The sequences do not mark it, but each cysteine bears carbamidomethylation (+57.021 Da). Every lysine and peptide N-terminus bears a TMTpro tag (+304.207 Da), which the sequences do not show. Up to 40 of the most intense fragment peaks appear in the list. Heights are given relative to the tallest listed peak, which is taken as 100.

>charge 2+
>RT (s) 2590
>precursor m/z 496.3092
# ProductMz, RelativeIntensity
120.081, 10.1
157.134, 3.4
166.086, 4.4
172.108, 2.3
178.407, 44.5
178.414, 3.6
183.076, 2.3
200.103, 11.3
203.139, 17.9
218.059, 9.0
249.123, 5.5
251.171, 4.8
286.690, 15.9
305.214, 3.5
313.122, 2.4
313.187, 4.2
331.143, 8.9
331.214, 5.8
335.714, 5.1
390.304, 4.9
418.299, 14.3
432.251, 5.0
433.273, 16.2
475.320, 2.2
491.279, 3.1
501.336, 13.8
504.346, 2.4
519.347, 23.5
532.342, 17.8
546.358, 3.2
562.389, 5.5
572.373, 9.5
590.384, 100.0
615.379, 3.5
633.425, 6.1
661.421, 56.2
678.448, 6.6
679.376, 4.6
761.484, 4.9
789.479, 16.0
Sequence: ITAAQAL, 90% / LTAAQAL, 5%
Leucine and isoleucine cannot be told apart here.
Modified residues: only the fixed ones | Error: +0.4 ppm | Precursor neutral mass: 990.604 Da
Assignments (first sequence):
y2 203.14
b1 418.30
b2 519.35
b3 590.38
b4 661.42
b5 789.48
y3-H2O 313.19
b2-H2O 501.34
b3-H2O 572.37
a1 390.30
a3 562.39
a4 633.43
a5 761.48
internal AQ-CO 172.11
internal AQ 200.10
cleaved tag 305.21

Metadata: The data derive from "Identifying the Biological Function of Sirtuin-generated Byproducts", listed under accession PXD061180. The origin of the sample is Homo sapiens. The sample: strain: HCT116; material: cell lysate; extract: soluble fraction after 48-58 °C heat gradient; multiplexed treatments: water control, O-acetyl-ADP-ribose, ADP-ribose, nicotinamide, NAD, AMP (1 mM each). The protease used was trypsin. Instrument: Orbitrap Fusion Lumos (fragmentation by HCD).